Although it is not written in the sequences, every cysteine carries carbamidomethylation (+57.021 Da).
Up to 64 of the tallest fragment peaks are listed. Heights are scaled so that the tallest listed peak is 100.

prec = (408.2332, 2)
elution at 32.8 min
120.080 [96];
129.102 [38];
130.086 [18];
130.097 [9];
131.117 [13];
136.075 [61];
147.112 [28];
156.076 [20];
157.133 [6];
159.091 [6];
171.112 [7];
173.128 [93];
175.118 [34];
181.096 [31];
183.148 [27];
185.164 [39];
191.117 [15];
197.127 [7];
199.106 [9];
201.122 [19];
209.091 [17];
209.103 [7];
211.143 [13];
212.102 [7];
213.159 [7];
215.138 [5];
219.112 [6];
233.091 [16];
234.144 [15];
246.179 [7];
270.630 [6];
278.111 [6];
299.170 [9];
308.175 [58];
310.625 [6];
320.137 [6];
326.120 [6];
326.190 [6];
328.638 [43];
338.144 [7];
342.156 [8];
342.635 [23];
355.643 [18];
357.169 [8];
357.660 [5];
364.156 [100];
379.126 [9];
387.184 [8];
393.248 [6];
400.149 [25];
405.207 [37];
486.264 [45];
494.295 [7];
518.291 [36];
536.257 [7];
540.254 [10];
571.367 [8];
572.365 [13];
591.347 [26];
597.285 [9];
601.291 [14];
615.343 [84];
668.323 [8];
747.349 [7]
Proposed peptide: ISPTELR - 0.30; else other - 0.70
Measured neutral mass: 814.452 Da
Fragment matches: 175.118: y_1, 518.291: y_4, 615.343: y_5, 308.175: y_5++, 201.122: b_2, 299.170: y_5-H2O++, 173.128: a_2

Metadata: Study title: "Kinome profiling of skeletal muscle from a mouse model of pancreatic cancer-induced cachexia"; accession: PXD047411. Source organism: Mus musculus. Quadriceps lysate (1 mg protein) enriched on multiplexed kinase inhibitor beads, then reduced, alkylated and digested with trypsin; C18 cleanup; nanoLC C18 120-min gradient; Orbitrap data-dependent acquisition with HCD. The sample: strain: C57BL/6J; material: quadriceps muscle; extract: multiplexed kinase inhibitor bead enrichment. Cleaved with trypsin. Instrument: Q Exactive HF; fragmentation: HCD.